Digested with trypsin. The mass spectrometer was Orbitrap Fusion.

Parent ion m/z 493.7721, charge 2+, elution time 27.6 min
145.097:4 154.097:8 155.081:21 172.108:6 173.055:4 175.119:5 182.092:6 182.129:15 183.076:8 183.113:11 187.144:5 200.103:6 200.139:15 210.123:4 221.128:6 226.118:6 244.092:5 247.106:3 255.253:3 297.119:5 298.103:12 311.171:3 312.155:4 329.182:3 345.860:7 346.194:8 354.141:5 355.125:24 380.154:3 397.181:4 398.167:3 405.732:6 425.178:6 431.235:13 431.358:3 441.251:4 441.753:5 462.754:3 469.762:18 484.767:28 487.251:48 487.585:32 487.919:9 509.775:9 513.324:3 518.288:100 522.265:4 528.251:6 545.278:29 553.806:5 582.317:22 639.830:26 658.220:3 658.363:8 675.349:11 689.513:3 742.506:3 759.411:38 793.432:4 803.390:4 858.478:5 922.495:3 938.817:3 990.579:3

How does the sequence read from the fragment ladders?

For the precursor at m/z 493.7721 in charge state 2+, the neutral mass is 985.530 Da.

The y ladder begins at 19.018 (water plus a proton) and is read from the C-terminus:
y1 175.119: +156.101 = R
y 431.235: +256.116 = perhaps Q + Q
y 545.278: +114.043 = N
y 658.363: +113.085 = L/I
y 759.411: +101.048 = T
y 858.478: +99.067 = V
From the final y ion to the full peptide (MH+): 128.06 = Q

These steps get as far as QVTLN(256.116 Da)R, leaving the gaps open. L is written for L/I.

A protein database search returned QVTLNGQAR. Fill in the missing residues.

Gap 256.116 -> GQA (256.117)
Total: 985.530 Da calculated, 985.530 Da from the precursor.

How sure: 0.99
Fragment annotation:
  759.41 y7
  545.28 y5
  484.77 precursor-18^2
  200.14 a2
  431.24 y4
  658.36 y6
  528.25 y5-17
  175.12 y1
  858.48 y8
  210.12 b2-18
  312.16 b3-17
  329.18 b3
  311.17 b3-18